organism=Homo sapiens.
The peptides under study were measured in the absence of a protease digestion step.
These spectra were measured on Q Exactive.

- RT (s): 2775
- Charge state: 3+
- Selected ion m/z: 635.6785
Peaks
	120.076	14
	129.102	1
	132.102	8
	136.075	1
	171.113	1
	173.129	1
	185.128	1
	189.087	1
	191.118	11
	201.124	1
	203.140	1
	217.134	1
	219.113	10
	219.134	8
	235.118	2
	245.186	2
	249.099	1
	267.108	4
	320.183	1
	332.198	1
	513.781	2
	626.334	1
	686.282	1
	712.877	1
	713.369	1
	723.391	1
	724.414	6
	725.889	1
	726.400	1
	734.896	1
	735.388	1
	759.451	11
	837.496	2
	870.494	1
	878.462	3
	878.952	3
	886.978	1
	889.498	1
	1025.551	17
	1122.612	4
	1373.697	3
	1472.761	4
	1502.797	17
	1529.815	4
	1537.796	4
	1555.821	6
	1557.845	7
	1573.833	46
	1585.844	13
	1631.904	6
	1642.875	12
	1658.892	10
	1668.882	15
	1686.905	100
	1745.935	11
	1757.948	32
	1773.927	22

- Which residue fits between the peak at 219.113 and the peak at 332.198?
  The gap comes to 113.085. The residue that fits is leucine or isoleucine (L/I), residue mass 113.084.

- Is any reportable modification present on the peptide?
  None to report.

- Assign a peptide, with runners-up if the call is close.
  FALAGNQERRTEVLTSL (secure, 99%)

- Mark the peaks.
  132.102 = y1+; 185.128 = internal-AL; 189.087 = internal-TS; 191.118 = a2+; 201.124 = y2-H2O+; 219.113 = b2+; 219.134 = y2+; 320.183 = y3+; 332.198 = b3+; 723.391 = y12++; 878.462 = b16-H2O++; 878.952 = b16-NH3++; 1373.697 = b12+; 1472.761 = b13+; 1502.797 = y13+; 1555.821 = y14-H2O+; 1557.845 = a14+; 1573.833 = y14+; 1585.844 = b14+; 1658.892 = a15+; 1668.882 = b15-H2O+; 1686.905 = b15+; 1745.935 = a16+; 1757.948 = y16+; 1773.927 = b16+

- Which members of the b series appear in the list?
  b2, b3, b12, b13, b14, b15 and b16.